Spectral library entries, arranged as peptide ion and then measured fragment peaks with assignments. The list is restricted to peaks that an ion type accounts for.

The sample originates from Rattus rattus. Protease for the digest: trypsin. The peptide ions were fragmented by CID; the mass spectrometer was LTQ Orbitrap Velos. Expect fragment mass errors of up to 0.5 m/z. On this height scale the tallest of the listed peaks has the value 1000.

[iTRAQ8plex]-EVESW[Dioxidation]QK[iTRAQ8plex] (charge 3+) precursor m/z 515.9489
451.44	1000 y1
662.48	713 b3
434.32	560 b1
533.39	459 b2
442.98	364 y4(2+)
579.45	283 y2
663.50	231 b3 isotope
562.40	171 y2-17
475.46	170 b5-18(2+)
749.53	156 b4
452.46	128 y1 isotope
484.19	94 b5(2+)
557.02	94 y6(2+)
534.37	90 b2 isotope
548.10	83 y6-18(2+) or b6(2+)
435.35	79 b1 isotope
884.60	71 y4
399.33	68 y3(2+)
580.44	64 y2 isotope
375.31	58 b4(2+)
967.53	51 b5
797.53	34 y3
290.31	33 y2(2+)
750.53	32 b4 isotope
561.41	30 y2-18
P(correct): 90%

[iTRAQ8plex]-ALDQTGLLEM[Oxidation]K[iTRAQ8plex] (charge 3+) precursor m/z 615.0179
1003.64	1000 b7
727.46	972 y3
451.37	751 y1
890.57	617 b6
502.38	396 b7(2+)
840.56	320 y4
1004.61	312 b7 isotope
436.94	311 b6-18(2+)
420.92	267 y4(2+)
489.35	196 b2
1116.68	194 b8
728.50	189 y3 isotope
709.42	172 y3-18
833.60	158 b5
891.54	154 b6 isotope
558.71	146 b8(2+)
732.51	140 b4
696.74	127 b10(2+)
364.41	104 y3(2+)
445.93	102 b6(2+)
376.32	101 b1
841.55	94 y4 isotope
580.45	87 y2-18
688.15	80 b10-18(2+)
1117.70	79 b8 isotope
299.75	77 y2(2+)
1245.66	74 b9
505.96	74 y6(2+)
623.56	73 b9(2+)
408.41	72 b5-18(2+)
452.42	70 y1 isotope
417.24	60 b5(2+)
477.38	54 y5(2+)
493.41	51 b7-18(2+)
985.60	51 b7-18
P(correct): 99%

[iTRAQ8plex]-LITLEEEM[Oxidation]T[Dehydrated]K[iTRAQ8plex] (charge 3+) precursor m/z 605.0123
681.47	1000 y3
531.38	684 b2
874.61	519 b5
632.48	454 b3
745.61	438 b4
418.37	413 b1
1003.65	350 b6
810.48	340 y4
614.43	293 b3-18
341.38	271 y3(2+)
682.41	269 y3 isotope
875.60	255 b5 isotope
746.55	218 b4 isotope
939.52	216 y5
1004.65	188 b6 isotope
532.38	187 b2 isotope
1132.68	173 b7
525.86	170 y6-18(2+)
633.46	135 b3 isotope
811.55	119 y4 isotope
642.06	111 y8(2+)
615.45	105 b3-18 isotope
727.55	104 b4-18
792.55	95 y4-18
451.33	86 y1
940.58	83 y5 isotope
534.42	82 y2
438.10	79 b5(2+)
1133.65	73 b7 isotope
470.21	68 y5(2+)
502.49	66 b6(2+)
1068.58	64 y6
698.56	59 y9(2+)
419.39	57 b1 isotope
921.55	54 y5-18
P(correct): 90%